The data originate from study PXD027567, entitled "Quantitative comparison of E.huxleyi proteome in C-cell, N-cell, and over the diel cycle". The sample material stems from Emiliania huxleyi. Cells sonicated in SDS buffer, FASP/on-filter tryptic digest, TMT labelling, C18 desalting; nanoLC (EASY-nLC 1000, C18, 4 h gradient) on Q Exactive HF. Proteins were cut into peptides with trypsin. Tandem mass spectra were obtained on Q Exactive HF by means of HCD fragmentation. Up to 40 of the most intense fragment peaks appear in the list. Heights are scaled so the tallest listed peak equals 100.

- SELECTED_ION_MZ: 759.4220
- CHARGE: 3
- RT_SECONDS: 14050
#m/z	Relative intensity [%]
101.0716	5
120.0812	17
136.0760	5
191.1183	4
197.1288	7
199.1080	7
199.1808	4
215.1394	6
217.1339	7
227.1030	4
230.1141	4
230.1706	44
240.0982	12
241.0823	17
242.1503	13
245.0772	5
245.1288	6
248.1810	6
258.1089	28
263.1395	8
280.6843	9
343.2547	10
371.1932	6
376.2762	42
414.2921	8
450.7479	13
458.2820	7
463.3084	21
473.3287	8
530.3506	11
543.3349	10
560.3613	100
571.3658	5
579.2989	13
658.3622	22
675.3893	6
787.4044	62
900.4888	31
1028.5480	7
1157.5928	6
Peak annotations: 560.3613 (y3); 787.4044 (b5); 230.1706 (tag ion); 376.2762 (y1); 900.4888 (b6); 258.1089 (int(QE)); 658.3622 (b4); 463.3084 (y2); 120.0812 (imm F); 242.1503 (int(LQ)); 240.0982 (int(QE-18)); 543.3349 (b3); 343.2547 (b1); 280.6843 (y3^2); 414.2921 (b2); 1028.5480 (b7); 675.3893 (y4); 371.1932 (int(ELQ)); 1157.5928 (b8); 245.0772 (int(ED)); 101.0716 (imm Q); 230.1141 (int(QE-28))
Potential peptides:
1. (+229.16)-IAEDELQELLAFDPSK(+229.16) (99%)
Mods: a TMT 6/10/11-plex tag on the N-terminus and a TMT 6/10/11-plex tag on K16 | Calculated mass: 2275.2353 Da | Precursor mass error: +3.9 ppm | Intensity explained: 77% | Cleavages seen: 12 of 15 | Source protein: Uncharacterized protein (EMIHUDRAFT_456239, R1F8I1) | Residues: 593-608 | Protein's organism: Emiliania huxleyi | Measured neutral mass: 2275.244 Da | Order not fixed by the main ion series: L9-F12